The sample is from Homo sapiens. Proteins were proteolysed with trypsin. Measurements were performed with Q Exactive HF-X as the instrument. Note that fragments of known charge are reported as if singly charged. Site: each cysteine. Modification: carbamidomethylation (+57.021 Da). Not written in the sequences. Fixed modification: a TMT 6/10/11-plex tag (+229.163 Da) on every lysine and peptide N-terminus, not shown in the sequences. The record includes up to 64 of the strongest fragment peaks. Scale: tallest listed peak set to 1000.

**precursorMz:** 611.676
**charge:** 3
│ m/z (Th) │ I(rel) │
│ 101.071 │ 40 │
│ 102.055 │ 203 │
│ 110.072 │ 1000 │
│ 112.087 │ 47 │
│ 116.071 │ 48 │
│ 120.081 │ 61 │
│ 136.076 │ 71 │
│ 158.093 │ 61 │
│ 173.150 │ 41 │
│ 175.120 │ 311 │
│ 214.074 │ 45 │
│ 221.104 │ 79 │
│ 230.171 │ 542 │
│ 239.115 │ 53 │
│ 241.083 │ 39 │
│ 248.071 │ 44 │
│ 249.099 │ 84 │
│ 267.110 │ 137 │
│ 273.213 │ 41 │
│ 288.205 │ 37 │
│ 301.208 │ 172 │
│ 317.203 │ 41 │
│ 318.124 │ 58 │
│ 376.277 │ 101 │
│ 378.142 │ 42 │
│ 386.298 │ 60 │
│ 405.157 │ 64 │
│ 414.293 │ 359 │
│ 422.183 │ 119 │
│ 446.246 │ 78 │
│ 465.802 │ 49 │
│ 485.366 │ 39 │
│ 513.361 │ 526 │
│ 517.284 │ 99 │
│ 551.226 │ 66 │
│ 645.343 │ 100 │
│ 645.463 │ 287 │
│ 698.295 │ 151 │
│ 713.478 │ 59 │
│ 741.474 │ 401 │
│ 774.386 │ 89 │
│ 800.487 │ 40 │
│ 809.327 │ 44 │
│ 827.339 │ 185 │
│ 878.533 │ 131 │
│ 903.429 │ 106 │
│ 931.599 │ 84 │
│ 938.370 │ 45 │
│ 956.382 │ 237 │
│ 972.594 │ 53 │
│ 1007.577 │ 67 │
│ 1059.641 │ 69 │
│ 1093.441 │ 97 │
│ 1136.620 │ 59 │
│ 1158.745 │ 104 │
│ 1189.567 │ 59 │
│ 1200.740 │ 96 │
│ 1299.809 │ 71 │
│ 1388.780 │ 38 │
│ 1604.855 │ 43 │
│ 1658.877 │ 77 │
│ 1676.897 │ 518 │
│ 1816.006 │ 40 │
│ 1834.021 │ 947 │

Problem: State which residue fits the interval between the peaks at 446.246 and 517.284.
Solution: Spacing 71.038 -> alanine (A), residue mass 71.037.

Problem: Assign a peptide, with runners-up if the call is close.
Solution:
  SEAQEEIGDLKR	confident

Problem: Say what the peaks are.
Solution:
| m/z | ion |
|---|---|
| 175.12 | y1 |
| 645.46 | y3 |
| 465.80 | y6 2+ |
| 1059.64 | y7 |
| 317.20 | b1 |
| 446.25 | b2 |
| 517.28 | b3 |
| 645.34 | b4 |
| 774.39 | b5 |
| 903.43 | b6 |
| 158.09 | y1-NH3 |
| 800.49 | y5-NH3 |
| 101.07 | Imm-Q |
| 102.06 | Imm-E |
| 112.09 | Imm-R-NH3 |
| 230.17 | cleaved tag |